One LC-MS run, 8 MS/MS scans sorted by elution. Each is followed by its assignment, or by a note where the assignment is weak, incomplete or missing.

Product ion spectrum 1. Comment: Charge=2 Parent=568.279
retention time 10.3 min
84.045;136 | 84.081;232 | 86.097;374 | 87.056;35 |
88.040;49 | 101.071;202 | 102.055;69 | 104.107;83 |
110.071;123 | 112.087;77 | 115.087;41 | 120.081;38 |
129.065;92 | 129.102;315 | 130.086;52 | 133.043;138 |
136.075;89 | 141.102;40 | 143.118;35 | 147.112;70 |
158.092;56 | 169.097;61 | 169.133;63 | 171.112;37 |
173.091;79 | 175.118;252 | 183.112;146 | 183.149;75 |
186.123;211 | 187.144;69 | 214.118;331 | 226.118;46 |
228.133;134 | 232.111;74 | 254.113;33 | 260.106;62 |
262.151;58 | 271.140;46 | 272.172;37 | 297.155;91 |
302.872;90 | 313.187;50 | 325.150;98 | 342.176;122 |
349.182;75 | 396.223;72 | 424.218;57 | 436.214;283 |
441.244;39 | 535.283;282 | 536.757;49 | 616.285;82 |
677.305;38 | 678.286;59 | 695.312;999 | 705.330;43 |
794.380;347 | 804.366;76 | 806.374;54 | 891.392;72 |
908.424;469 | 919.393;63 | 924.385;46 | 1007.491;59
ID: GAVNVC(cam)VSSSR - 99%
Theoretical neutral mass: 1134.5452 Da; Matched intensity: 61%; Precursor neutral mass: 1134.543 Da; Order not fixed by the main ion series: G1-A2
Assignments: 87.056 -> Imm-N, 101.071 -> a2, 112.087 -> Imm-R-NH3, 129.065 -> b2, 133.043 -> Imm-C(cam), 143.118 -> internal AV-CO, 158.092 -> y1-NH3, 171.112 -> internal AV, 175.118 -> y1, 186.123 -> internal VN-CO, 214.118 -> internal VN, 228.133 -> b3, 232.111 -> internal VC(cam)-CO, 260.106 -> internal VC(cam), 262.151 -> y2, 313.187 -> internal VNV, 325.150 -> b4-NH3, 342.176 -> b4, 349.182 -> y3, 424.218 -> b5-NH3, 436.214 -> y4, 441.244 -> b5, 535.283 -> y5, 677.305 -> y6-H2O, 678.286 -> y6-NH3, 695.312 -> y6, 794.380 -> y7, 891.392 -> y8-NH3, 908.424 -> y8, 1007.491 -> y9

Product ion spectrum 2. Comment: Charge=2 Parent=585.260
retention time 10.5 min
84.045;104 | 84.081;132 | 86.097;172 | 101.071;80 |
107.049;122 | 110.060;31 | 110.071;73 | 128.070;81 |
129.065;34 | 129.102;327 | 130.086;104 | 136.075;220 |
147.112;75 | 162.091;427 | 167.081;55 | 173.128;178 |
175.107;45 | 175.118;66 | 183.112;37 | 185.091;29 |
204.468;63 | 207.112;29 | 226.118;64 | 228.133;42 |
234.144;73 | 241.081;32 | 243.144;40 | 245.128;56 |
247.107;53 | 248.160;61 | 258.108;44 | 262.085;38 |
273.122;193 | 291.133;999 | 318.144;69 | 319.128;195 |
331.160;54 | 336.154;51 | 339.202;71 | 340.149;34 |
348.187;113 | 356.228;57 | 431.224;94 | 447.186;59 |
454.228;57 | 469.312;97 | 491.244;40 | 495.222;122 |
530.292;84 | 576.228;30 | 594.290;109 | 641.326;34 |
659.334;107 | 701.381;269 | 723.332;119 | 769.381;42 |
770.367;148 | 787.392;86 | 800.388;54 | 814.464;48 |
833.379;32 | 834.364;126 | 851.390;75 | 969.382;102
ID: (+26)-EYQEVM(ox)NSK - 90%
Theoretical neutral mass: 1168.5070 Da; Matched intensity: 53%; Precursor neutral mass: 1168.505 Da; Order not fixed by the main ion series: E1-Y2
Assignments: 84.045 -> Imm-E-H2O, 84.081 -> Imm-K-NH3, 101.071 -> Imm-Q, 128.070 -> a1, 129.102 -> y1-H2O, 130.086 -> y1-NH3, 136.075 -> Imm-Y, 147.112 -> y1, 234.144 -> y2, 291.133 -> a2, 319.128 -> b2, 331.160 -> y3-NH3, 348.187 -> y3, 431.224 -> y4-CH4SO, 447.186 -> b3, 495.222 -> y4, 530.292 -> y5-CH4SO, 576.228 -> b4, 594.290 -> y5, 659.334 -> y6-CH4SO, 723.332 -> y6, 787.392 -> y7-CH4SO, 833.379 -> y7-H2O, 834.364 -> y7-NH3, 851.390 -> y7

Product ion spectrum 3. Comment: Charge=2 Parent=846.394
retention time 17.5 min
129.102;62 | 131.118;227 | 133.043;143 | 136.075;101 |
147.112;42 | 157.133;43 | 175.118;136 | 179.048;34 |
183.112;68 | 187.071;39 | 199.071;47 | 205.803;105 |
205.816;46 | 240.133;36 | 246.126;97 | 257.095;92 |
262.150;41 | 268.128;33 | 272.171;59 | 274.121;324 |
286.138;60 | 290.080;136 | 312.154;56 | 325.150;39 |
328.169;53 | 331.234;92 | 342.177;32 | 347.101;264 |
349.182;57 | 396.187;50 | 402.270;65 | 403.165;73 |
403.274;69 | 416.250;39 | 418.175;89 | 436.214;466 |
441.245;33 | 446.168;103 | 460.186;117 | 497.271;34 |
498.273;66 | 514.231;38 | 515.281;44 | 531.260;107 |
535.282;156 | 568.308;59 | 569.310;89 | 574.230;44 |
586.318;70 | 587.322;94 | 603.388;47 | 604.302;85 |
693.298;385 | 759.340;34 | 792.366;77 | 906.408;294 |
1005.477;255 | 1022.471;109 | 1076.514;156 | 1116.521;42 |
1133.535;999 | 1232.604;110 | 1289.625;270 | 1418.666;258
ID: LC(cam)EGVGS(-h2o)VNVC(cam)VSSSR - 85%
Theoretical neutral mass: 1690.7767 Da; Matched intensity: 53%; Precursor neutral mass: 1690.773 Da; Order not fixed by the main ion series: L1-C2, S7-C11
Assignments: 133.043 -> Imm-C(cam), 175.118 -> y1, 187.071 -> internal EG, 246.126 -> a2, 262.150 -> y2, 268.128 -> internal EGV-H2O, 274.121 -> b2, 286.138 -> internal EGV, 290.080 -> internal C(cam)E, 347.101 -> internal C(cam)EG, 349.182 -> y3, 403.165 -> b3, 436.214 -> y4, 446.168 -> internal C(cam)EGV, 460.186 -> b4, 535.282 -> y5, 1076.514 -> y10, 1133.535 -> y11, 1232.604 -> y12, 1289.625 -> y13, 1418.666 -> y14

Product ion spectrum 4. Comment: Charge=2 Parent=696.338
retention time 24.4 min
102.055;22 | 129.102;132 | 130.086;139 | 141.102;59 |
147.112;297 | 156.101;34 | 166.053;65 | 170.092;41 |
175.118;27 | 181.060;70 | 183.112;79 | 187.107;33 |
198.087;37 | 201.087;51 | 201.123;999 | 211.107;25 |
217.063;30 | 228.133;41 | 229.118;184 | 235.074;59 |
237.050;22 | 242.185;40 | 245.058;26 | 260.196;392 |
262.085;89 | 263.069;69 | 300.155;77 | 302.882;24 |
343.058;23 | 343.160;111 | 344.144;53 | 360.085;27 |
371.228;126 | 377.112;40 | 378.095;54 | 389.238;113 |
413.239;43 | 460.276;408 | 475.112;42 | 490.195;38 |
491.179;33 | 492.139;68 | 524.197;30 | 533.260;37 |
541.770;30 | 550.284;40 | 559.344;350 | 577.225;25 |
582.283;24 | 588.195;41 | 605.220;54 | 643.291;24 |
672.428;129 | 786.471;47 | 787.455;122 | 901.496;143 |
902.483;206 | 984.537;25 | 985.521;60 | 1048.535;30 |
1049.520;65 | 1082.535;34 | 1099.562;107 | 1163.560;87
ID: VEM(ox)N(deam)ENVLGELK - 50%; or VEM(ox)NN(deam)EVLGELK - 30%; or VEM(ox)NEN(deam)VLGELK - 15%; or VENM(ox)EN(deam)VLGELK - 5%
Precursor neutral mass: 1390.661 Da
Assignments (best match): 102.055 -> Imm-E, 129.102 -> y1-H2O, 130.086 -> y1-NH3, 147.112 -> y1, 201.123 -> a2, 211.107 -> b2-H2O, 229.118 -> b2, 235.074 -> internal M(ox)N(deam)-CO, 242.185 -> y2-H2O, 260.196 -> y2, 263.069 -> internal M(ox)N(deam), 300.155 -> internal LGE, 343.160 -> internal ENV, 371.228 -> y3-H2O, 389.238 -> y3, 413.239 -> internal LGEL, 491.179 -> b4, 550.284 -> y10-CH4SO++, 559.344 -> y5, 582.283 -> y10++, 901.496 -> y8, 1099.562 -> y10-CH4SO, 1163.560 -> y10

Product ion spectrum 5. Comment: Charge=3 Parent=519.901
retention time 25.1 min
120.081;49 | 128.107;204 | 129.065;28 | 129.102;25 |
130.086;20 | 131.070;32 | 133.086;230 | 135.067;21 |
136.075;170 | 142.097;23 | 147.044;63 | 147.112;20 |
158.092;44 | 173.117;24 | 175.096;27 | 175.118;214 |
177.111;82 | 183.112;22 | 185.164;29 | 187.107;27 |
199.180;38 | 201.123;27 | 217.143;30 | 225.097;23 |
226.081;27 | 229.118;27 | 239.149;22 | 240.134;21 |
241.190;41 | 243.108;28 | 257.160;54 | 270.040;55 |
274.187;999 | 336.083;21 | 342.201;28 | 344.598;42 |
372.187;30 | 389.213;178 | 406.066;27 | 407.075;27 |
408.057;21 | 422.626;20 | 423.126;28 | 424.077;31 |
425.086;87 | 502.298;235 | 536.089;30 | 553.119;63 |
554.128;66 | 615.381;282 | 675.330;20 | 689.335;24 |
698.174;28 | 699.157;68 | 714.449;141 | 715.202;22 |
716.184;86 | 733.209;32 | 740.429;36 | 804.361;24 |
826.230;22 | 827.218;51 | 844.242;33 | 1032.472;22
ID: QNQEYQVLLDVR, carrying an iron(III) ion in place of three protons (+52.911 Da) at an undetermined site - 90%
Precursor neutral mass: 1556.681 Da
Assignments: 136.075 -> Imm-Y, 158.092 -> y1-NH3, 175.118 -> y1, 201.123 -> internal LD-CO, 225.097 -> b2-H2O, 226.081 -> b2-NH3, 229.118 -> internal LD, 243.108 -> b2, 257.160 -> y2-NH3, 274.187 -> y2, 342.201 -> internal LLD, 372.187 -> y3-NH3, 389.213 -> y3, 502.298 -> y4, 536.089 -> b4-NH3, 553.119 -> b4, 615.381 -> y5, 698.174 -> b5-H2O, 699.157 -> b5-NH3, 714.449 -> y6, 716.184 -> b5, 826.230 -> b6-H2O, 827.218 -> b6-NH3, 844.242 -> b6

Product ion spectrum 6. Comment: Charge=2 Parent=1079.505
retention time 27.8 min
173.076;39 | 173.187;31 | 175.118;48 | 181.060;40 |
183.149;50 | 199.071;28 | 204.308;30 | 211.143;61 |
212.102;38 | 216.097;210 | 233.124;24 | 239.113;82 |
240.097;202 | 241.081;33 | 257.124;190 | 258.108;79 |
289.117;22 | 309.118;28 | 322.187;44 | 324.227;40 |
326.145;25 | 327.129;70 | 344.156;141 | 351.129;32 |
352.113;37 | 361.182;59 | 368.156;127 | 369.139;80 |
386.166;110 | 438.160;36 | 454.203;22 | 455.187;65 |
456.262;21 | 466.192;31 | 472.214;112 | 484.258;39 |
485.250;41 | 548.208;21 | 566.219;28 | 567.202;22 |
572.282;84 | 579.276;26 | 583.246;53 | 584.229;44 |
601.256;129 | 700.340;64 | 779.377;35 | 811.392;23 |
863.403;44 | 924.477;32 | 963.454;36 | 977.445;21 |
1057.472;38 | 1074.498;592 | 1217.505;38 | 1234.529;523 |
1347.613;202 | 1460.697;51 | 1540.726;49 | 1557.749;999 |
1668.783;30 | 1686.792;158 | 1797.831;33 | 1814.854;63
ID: SQQQEPLVC(pam)PNYQSYFR - 75%
Precursor neutral mass: 2156.995 Da
Assignments: 175.118 -> y1, 183.149 -> internal PL-CO, 199.071 -> b2-NH3, 211.143 -> internal PL, 212.102 -> internal PN, 216.097 -> b2, 240.097 -> internal QE-H2O, 257.124 -> internal QQ, 258.108 -> internal QE, 322.187 -> y2, 326.145 -> b3-H2O, 327.129 -> b3-NH3, 344.156 -> b3, 368.156 -> internal QQE-H2O, 386.166 -> internal QQE, 454.203 -> b4-H2O, 455.187 -> b4-NH3, 472.214 -> b4, 484.258 -> internal PLVC(pam), 485.250 -> y3, 572.282 -> y4, 583.246 -> b5-H2O, 584.229 -> b5-NH3, 601.256 -> b5, 700.340 -> y5, 779.377 -> y12++, 811.392 -> b7, 863.403 -> y6, 977.445 -> y7, 1057.472 -> y8-NH3, 1074.498 -> y8, 1347.613 -> y10, 1460.697 -> y11, 1540.726 -> y12-NH3, 1557.749 -> y12, 1668.783 -> y13-H2O, 1686.792 -> y13, 1797.831 -> y14-NH3, 1814.854 -> y14

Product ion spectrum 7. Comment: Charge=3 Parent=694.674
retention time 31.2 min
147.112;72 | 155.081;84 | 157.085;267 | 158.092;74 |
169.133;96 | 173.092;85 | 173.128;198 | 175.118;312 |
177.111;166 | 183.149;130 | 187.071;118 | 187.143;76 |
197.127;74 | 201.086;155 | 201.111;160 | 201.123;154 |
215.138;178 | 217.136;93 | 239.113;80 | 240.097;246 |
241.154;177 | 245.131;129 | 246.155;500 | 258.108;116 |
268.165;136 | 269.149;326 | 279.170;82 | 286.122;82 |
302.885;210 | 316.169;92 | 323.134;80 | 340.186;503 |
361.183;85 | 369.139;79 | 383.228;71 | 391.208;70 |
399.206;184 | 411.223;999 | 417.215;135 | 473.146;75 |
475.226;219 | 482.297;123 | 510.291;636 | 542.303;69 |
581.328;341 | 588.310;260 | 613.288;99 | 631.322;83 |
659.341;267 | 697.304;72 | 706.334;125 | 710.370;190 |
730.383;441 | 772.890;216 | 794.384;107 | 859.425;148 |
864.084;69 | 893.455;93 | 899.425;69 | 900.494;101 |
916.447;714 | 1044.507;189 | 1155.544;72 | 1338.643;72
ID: (+26)-LEAAVAEAEQQGEAALNDAR - 90%
Theoretical neutral mass: 2081.0025 Da; Matched intensity: 63%; Precursor neutral mass: 2081.000 Da; Order not fixed by the main ion series: L1-E2, A8-Q10
Assignments: 158.092 -> y1-NH3, 173.092 -> internal EA-CO, 175.118 -> y1, 187.071 -> internal GE, 201.086 -> internal EA, 240.097 -> internal EQ-H2O, 241.154 -> a2, 246.155 -> y2, 258.108 -> internal EQ, 269.149 -> b2, 340.186 -> b3, 361.183 -> y3, 383.228 -> a4, 411.223 -> b4, 475.226 -> y4, 482.297 -> a5, 510.291 -> b5, 581.328 -> b6, 588.310 -> y5, 659.341 -> y6, 710.370 -> b7, 730.383 -> y7, 859.425 -> y8, 899.425 -> y9-NH3, 916.447 -> y9, 1044.507 -> y10, 1155.544 -> y11-NH3

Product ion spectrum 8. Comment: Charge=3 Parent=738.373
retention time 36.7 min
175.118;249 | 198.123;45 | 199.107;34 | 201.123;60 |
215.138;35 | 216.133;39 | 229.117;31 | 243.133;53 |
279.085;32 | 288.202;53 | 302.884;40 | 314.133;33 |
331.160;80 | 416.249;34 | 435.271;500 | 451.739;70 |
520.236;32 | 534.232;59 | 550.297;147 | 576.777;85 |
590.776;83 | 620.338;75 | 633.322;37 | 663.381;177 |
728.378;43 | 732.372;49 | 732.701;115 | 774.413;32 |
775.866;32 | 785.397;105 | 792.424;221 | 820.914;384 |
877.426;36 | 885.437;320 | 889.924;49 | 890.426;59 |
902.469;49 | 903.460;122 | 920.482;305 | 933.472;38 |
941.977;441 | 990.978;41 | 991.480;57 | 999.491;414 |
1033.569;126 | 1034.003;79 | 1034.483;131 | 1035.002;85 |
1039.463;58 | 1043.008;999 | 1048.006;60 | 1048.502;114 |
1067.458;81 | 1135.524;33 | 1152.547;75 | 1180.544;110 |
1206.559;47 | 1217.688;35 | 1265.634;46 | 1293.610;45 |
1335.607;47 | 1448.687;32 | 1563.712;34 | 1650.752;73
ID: KSDLEANSEALIQEIDFLR plus a sodium ion in place of a proton (+21.982 Da), site not determined - 90%
Precursor neutral mass: 2212.097 Da
Assignments: 175.118 -> y1, 198.123 -> b2-H2O, 199.107 -> b2-NH3, 201.123 -> internal DL-CO, 215.138 -> internal LE-CO, 216.133 -> b2, 229.117 -> internal DL, 243.133 -> internal LE, 288.202 -> y2, 314.133 -> b3-NH3, 331.160 -> b3, 435.271 -> y3, 451.739 -> y7-H2O++, 534.232 -> b10++, 550.297 -> y4, 590.776 -> b11++, 663.381 -> y5, 728.378 -> y12++, 732.372 -> parent-H2O+++, 732.701 -> parent-NH3+++, 774.413 -> y6-H2O, 775.866 -> b14++, 785.397 -> y13++, 792.424 -> y6, 820.914 -> y14++, 885.437 -> y15++, 889.924 -> b16++, 890.426 -> b16++ 13C, 902.469 -> y7-H2O, 903.460 -> y7-NH3, 920.482 -> y7, 933.472 -> y16-NH3++, 941.977 -> y16++, 990.978 -> y17-NH3++, 991.480 -> y17-NH3++ 13C, 999.491 -> y17++, 1033.569 -> y8, 1034.003 -> y18-H2O++, 1039.463 -> a10, 1043.008 -> y18++, 1067.458 -> b10, 1152.547 -> a11, 1180.544 -> b11, 1217.688 -> y10

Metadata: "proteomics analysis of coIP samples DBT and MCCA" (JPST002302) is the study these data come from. Sample organism: Mus musculus. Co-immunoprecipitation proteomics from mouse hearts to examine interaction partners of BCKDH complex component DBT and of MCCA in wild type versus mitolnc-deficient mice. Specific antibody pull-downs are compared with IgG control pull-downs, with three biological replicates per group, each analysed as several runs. Conditions of this sample: treatment: anti-MCCA antibody pull-down. The digestion used trypsin. These are HCD spectra acquired on Q Exactive.